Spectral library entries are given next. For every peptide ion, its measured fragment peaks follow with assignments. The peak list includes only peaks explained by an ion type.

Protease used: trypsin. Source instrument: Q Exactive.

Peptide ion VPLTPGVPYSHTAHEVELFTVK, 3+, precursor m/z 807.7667
{169.134, 0.140} <a(2)>
{183.150, 0.162} <internal PL-CO>
{197.129, 0.284} <b(2)>
{211.144, 0.258} <internal PL>
{254.150, 0.069} <internal PGV>
{292.202, 0.061} <b(3)-H2O>
{294.181, 0.109} <internal PLT-H2O>
{310.213, 0.135} <b(3)>
{312.192, 0.349} <internal PLT>
{347.230, 0.102} <y(3)>
{383.265, 0.074} <a(4)>
{393.250, 0.109} <b(4)-H2O>
{411.261, 0.364} <b(4)>
{494.296, 0.059} <y(4)>
{704.696, 0.073} <y(19)+++>
{774.744, 0.131} <y(21)+++>
{802.099, 0.121} <precursor-NH3+++>
{870.445, 0.082} <y(15)-H2O++>
{879.448, 0.566} <y(15)++>
{928.978, 0.061} <y(16)++>
{957.492, 0.065} <y(17)++>
{957.993, 0.105} <y(17)++ isotope>
{964.524, 0.080} <y(8)>
{997.018, 0.096} <y(18)-H2O++>
{1006.021, 1.000} <y(18)++>
{1047.534, 0.060} <y(19)-H2O++>
{1056.546, 0.227} <y(19)++>
{1101.588, 0.073} <y(9)>
{1113.084, 0.118} <y(20)++>
{1113.588, 0.205} <y(20)++ isotope>
{1172.628, 0.088} <y(10)>
{1757.878, 0.111} <y(15)>
ID confidence: 0.99

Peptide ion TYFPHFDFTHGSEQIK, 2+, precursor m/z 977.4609
{136.076, 0.057} <immonium Y>
{207.124, 0.088} <internal PH-CO>
{235.120, 0.261} <internal PH>
{237.124, 0.345} <a(2)>
{260.197, 0.049} <y(2)>
{265.119, 0.419} <b(2)>
{382.187, 0.075} <internal FPH>
{412.188, 0.074} <b(3)>
{497.215, 0.052} <internal PHFD>
{646.299, 0.088} <b(5)>
{661.353, 0.185} <y(6)>
{723.346, 0.323} <y(12)++>
{771.871, 0.843} <y(13)++>
{772.373, 1.000} <y(13)++ isotope>
{775.359, 0.054} <b(6)-H2O>
{793.363, 0.110} <b(6)>
{798.416, 0.141} <y(7)>
{845.408, 0.217} <y(14)++>
{847.871, 0.199} <b(14)++>
{899.460, 0.096} <y(8)>
{904.401, 0.112} <b(15)++>
{908.397, 0.061} <b(7)>
{968.455, 0.089} <precursor-H2O++>
{1046.534, 0.143} <y(9)>
{1156.505, 0.053} <b(9)>
{1161.560, 0.229} <y(10)>
{1308.632, 0.286} <y(11)>
{1445.689, 0.126} <y(12)>
{1542.737, 0.308} <y(13)>
ID confidence: 0.99